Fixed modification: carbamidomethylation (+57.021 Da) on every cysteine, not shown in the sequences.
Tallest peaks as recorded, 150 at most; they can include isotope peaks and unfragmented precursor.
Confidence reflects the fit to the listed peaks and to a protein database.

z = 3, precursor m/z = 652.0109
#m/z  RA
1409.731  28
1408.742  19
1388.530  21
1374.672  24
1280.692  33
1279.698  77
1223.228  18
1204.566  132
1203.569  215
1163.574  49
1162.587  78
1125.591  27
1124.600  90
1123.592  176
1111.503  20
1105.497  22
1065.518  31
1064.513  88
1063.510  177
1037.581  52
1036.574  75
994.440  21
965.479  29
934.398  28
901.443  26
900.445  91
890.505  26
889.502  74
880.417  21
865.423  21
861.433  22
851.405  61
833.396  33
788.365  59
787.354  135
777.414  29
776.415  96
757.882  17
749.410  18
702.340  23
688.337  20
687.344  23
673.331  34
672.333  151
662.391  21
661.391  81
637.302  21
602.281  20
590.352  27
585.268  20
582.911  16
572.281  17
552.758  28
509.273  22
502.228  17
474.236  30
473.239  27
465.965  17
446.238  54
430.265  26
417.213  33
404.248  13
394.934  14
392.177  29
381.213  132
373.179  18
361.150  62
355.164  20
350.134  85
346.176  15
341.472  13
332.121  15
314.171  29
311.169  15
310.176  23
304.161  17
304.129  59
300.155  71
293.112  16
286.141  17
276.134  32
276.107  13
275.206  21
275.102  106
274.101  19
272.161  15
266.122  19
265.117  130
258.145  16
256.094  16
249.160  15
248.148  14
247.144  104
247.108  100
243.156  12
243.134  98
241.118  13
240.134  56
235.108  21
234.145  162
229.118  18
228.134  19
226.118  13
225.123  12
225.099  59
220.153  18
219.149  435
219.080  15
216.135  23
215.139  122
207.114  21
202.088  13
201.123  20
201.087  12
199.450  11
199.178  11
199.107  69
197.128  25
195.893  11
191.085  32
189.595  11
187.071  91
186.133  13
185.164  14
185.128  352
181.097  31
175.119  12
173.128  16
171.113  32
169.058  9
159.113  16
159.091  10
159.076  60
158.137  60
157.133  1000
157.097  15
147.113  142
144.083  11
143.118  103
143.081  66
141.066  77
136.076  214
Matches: {"FVGEIEGVSFIDASVEKK": 0.99}
Formula: C89H140N20O29; Calculated mass: 1953.0095 Da; Precursor mass error: +0.7 ppm; Share of listed intensity explained: 25%; Backbone bonds with an ion: 13 of 17; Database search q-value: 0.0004; Organism: Helicobacter pylori
Peak labels: y1+ (147.113), y2+ (275.206), y3+ (404.248), y5+ (590.352), y6+ (661.391), y7+ (776.415), y8+ (889.502), y9+ (1036.574), y10+ (1123.592), y12+ (1279.698), y13+ (1408.742), b2+ (247.144), b3+ (304.161), y4-H2O++ (243.156), b9-H2O+ (900.445), a2+ (219.149), internal ASV-H2O (240.134), internal DAS-H2O (256.094), internal ASV (258.145), internal DAS (274.101), internal VGE (286.141), internal GEI (300.155), a2+ M+1 (220.153), b2+ M+1 (248.148), y6+ M+1 (662.391), y7+ M+1 (777.414), y8+ M+1 (890.505), b9-H2O+ M+1 (901.443), y9+ M+1 (1037.581), y10+ M+1 (1124.600), y10+ M+2 (1125.591), y12+ M+1 (1280.692), y13+ M+1 (1409.731)

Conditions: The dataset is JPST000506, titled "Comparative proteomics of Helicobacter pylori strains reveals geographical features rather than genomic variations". Recorded for this sample: organism: Helicobacter pylori. Proteins were proteolysed with trypsin.